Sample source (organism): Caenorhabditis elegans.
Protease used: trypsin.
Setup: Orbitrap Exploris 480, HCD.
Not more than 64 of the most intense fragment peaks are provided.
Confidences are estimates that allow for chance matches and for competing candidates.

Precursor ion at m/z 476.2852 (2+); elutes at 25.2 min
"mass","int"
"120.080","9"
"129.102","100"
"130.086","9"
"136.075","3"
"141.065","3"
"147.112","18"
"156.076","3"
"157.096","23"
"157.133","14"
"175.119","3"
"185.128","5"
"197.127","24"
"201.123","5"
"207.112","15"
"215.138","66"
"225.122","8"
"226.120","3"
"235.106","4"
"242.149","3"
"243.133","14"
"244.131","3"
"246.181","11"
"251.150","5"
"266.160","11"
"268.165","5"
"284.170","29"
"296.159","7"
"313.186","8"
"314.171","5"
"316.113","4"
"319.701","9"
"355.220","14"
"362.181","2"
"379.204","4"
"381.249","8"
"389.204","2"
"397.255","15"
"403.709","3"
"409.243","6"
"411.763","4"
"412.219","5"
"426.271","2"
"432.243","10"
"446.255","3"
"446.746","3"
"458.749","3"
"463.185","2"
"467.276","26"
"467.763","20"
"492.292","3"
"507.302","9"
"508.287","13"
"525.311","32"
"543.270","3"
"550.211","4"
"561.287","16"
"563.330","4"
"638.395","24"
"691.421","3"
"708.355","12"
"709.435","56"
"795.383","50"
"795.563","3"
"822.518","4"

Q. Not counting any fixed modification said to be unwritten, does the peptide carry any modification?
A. No modification to report.

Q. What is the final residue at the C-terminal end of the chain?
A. Lysine, K.

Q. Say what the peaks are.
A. 147.112 = y1 +K | 284.170 = y2 +H | 397.255 = y3 +I | 525.311 = y4 +Q | 638.395 = y5 +I | 319.701 = y5++ | 709.435 = y6 +A | 355.220 = y6++ | 822.518 = y7 +L | 411.763 = y7++ | 243.133 = b2 +EL | 314.171 = b3 +A | 129.102 = y1-H2O | 130.086 = y1-NH3 | 266.160 = y2-H2O | 507.302 = y4-H2O | 508.287 = y4-NH3 | 225.122 = b2-H2O | 296.159 = b3-H2O | 409.243 = b4-H2O | 215.138 = a2 | 467.276 = p-H2O++ | 157.133 = int LA-CO | 185.128 = int LA | 242.149 = int IQ | 251.150 = int IH | 313.186 = int AIQ | 379.204 = int QIH | 426.271 = int LAIQ | 492.292 = int IQIH

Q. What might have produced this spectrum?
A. ELAIQIHK
Estimated probability: 0.99

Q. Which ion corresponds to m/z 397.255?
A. m/z 397.255 represents y3, namely the last 3 residues (IHK), charge 1+.

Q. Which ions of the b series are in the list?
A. b2 and b3.